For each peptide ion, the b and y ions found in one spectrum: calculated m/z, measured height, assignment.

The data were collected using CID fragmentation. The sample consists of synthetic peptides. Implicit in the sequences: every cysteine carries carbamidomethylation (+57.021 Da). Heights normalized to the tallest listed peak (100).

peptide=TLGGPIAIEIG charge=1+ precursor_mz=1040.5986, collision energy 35
	539.3188   4 [b6]
	610.3559   10 [b7]
	712.4240   6 [y7]
	723.4399   29 [b8]
	769.4454   6 [y8]
	826.4669   11 [y9]
	852.4825   47 [b9]
	939.5510   1 [y10]
	965.5666   100 [b10]

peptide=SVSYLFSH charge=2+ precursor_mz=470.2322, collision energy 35
	187.1077   26 [b2]
	243.1088   2 [y2]
	274.1397   5 [b3]
	377.1819   6 [y6²⁺]
	390.1772   11 [y3]
	426.7162   2 [y7²⁺]
	437.2031   4 [b4]
	503.2613   10 [y4]
	550.2871   5 [b5]
	666.3246   8 [y5]
	697.3555   1 [b6]
	753.3566   100 [y6]
	784.3876   1 [b7]

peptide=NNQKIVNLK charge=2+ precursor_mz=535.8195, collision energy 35
	229.0931   15 [b2]
	243.1270   9 [b4²⁺]
	260.1969   38 [y2]
	299.6690   6 [b5²⁺]
	349.2032   4 [b6²⁺]
	357.1517   38 [b3]
	374.2398   51 [y3]
	406.2247   13 [b7²⁺]
	421.7766   15 [y7²⁺]
	462.7667   26 [b8²⁺]
	473.3082   85 [y4]
	478.7980   100 [y8²⁺]
	485.2467   32 [b4]
	586.3923   83 [y5]
	598.3307   30 [b5]
	697.3992   53 [b6]
	714.4872   66 [y6]
	811.4421   19 [b7]
	842.5458   32 [y7]
	924.5261   26 [b8]

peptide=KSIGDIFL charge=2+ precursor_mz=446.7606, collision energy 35
	132.1019   12 [y1]
	216.1343   2 [b2]
	279.1703   35 [y2]
	329.2183   6 [b3]
	381.2133   19 [b7²⁺]
	386.2398   2 [b4]
	392.2544   9 [y3]
	501.2667   11 [b5]
	564.3028   6 [y5]
	614.3508   52 [b6]
	677.3868   3 [y6]
	761.4192   100 [b7]

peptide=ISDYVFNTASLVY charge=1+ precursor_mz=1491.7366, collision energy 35
	725.3505   1 [b6]
	767.3934   1 [y7]
	839.3934   3 [b7]
	914.4618   4 [y8]
	940.4411   3 [b8]
	1011.4782   12 [b9]
	1013.5302   1 [y9]
	1098.5103   9 [b10]
	1176.5935   25 [y10]
	1211.5942   36 [b11]
	1310.6627   100 [b12]

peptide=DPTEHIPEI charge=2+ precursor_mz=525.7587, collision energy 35
	213.0870   5 [b2]
	261.1445   3 [y2]
	314.1347   2 [b3]
	358.1973   42 [y3]
	369.1951   9 [y6²⁺]
	395.6901   10 [b7²⁺]
	419.7189   7 [y7²⁺]
	443.1772   3 [b4]
	460.2114   100 [b8²⁺]
	468.2453   17 [y8²⁺]
	471.2813   5 [y4]
	580.2361   5 [b5]
	608.3402   3 [y5]
	693.3203   48 [b6]
	737.3828   2 [y6]
	790.3730   7 [b7]
	838.4305   5 [y7]
	919.4156   48 [b8]

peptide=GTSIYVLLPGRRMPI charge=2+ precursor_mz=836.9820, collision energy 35
	413.7394   5 [y7²⁺]
	516.2963   19 [y4]
	522.2559   10 [b5]
	526.8235   14 [y9²⁺]
	576.3577   14 [y10²⁺]
	657.8894   100 [y11²⁺]
	672.3974   19 [y5]
	714.4314   14 [y12²⁺]
	722.9083   48 [b13²⁺]
	729.4188   5 [y6]
	734.4083   14 [b7]
	757.9474   29 [y13²⁺]
	771.4347   38 [b14²⁺]
	808.4713   38 [y14²⁺]
	826.4716   19 [y7]
	939.5557   19 [y8]
	1052.6398   10 [y9]
	1151.7081   10 [y10]
	1157.6677   5 [b11]
	1314.7715   5 [y11]
	1427.8556   10 [y12]

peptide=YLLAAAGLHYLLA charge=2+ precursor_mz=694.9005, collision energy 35
	277.1547   3 [b2]
	390.2387   2 [b3]
	461.2758   3 [b4]
	532.3130   3 [b5]
	537.2925   4 [b10²⁺]
	556.8268   2 [y11²⁺]
	593.8346   44 [b11²⁺]
	616.3453   2 [y5]
	650.3766   100 [b12²⁺]
	857.4880   8 [y8]
	928.5251   5 [y9]
	999.5622   4 [y10]
	1073.5779   3 [b10]
	1112.6462   3 [y11]
	1186.6619   10 [b11]

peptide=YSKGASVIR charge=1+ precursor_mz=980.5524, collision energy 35
	288.2030   2 [y2]
	379.1976   8 [b3]
	387.2714   9 [y3]
	436.2191   7 [b4]
	474.3035   16 [y4]
	507.2562   34 [b5]
	545.3406   17 [y5]
	594.2882   15 [b6]
	602.3621   38 [y6]
	693.3566   81 [b7]
	730.4570   46 [y7]
	806.4407   100 [b8]
	817.4890   15 [y8]